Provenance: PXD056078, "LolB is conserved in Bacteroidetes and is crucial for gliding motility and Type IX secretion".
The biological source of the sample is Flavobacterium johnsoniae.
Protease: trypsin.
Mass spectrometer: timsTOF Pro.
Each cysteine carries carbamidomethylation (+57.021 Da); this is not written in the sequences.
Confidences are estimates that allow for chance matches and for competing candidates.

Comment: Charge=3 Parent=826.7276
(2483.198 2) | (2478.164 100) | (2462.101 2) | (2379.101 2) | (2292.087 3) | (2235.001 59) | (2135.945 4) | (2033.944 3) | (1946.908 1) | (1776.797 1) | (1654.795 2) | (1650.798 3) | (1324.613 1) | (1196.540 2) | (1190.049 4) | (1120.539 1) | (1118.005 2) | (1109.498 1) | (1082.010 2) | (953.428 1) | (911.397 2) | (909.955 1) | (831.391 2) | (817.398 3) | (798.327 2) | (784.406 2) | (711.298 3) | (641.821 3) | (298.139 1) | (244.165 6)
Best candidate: VSEESEHIGLDLSQHDETLDPK (99%)
Chemical formula: C104H164N28O42 | Calculated monoisotopic mass: 2477.1558 Da | Explained intensity: 90% | Cleavages seen: 11 of 21 | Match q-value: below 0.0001 | Observed mass: 2477.161 Da | Order taken from the database: S5-H7, G9-D11, L12-H15, T18-D20, P21-K22
Peak labels:
| m/z | ion |
|---|---|
| 244.165 | y2 |
| 817.398 | y7 |
| 641.821 | y11^2 |
| 2033.944 | y18 |
| 1082.010 | y19^2 |
| 2292.087 | y20 |
| 2379.101 | y21 |
| 1190.049 | y21^2 |
| 798.327 | b7 |
| 911.397 | b8 |
| 1196.540 | b11 |
| 831.391 | b15^2 |
| 1776.797 | b16 |
| 953.428 | b17^2 |
| 2235.001 | b20 |
| 1118.005 | b20^2 |
| 298.139 | b3-18 |
| 1109.498 | b20-17^2 |
| 2478.164 | precursor |